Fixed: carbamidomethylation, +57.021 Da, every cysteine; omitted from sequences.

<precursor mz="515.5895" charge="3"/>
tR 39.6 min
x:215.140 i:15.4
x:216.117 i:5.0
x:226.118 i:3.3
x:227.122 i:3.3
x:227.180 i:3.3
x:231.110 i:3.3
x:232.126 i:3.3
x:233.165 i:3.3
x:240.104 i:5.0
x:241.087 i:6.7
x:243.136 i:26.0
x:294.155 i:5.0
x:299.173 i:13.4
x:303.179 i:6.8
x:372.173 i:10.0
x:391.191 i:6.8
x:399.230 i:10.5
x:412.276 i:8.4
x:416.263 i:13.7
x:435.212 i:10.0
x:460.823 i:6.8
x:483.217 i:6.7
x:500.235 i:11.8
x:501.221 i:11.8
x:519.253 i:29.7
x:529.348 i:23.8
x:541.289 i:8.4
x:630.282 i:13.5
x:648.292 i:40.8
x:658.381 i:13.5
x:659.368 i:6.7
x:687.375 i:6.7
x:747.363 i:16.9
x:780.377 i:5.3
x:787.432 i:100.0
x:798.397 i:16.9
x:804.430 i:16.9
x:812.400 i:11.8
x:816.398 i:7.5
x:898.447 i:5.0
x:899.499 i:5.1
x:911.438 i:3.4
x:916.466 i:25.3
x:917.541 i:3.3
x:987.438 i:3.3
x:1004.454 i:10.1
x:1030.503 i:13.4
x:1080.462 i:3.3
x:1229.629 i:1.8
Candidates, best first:
#1 VAQLEEQVEQESR: near certain
PTMs: none | Theoretical neutral mass: 1543.7478 Da | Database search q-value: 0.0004
Peak assignments:
y5 648.292
y4 519.253
y6 747.363
b7 798.397
y5-H2O 630.282
b3 299.173
QLEE internal 500.235
y8 1004.454
LEE internal 372.173
b5 541.289
y3 391.191
b7-H2O 780.377
y8-NH3 987.438

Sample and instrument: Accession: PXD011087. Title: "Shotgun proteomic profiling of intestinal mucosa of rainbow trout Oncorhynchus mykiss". The sample was taken from Oncorhynchus mykiss. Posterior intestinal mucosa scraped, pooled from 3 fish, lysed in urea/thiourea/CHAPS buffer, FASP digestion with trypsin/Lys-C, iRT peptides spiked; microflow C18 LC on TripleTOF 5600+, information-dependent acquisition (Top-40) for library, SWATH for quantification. The sample: material: posterior intestinal mucosa; treatment: mock exposure (sterile tryptic soya broth); time: 3 days post exposure; extract: FASP tryptic digest. Digestion was done with trypsin. Source instrument: TripleTOF 5600.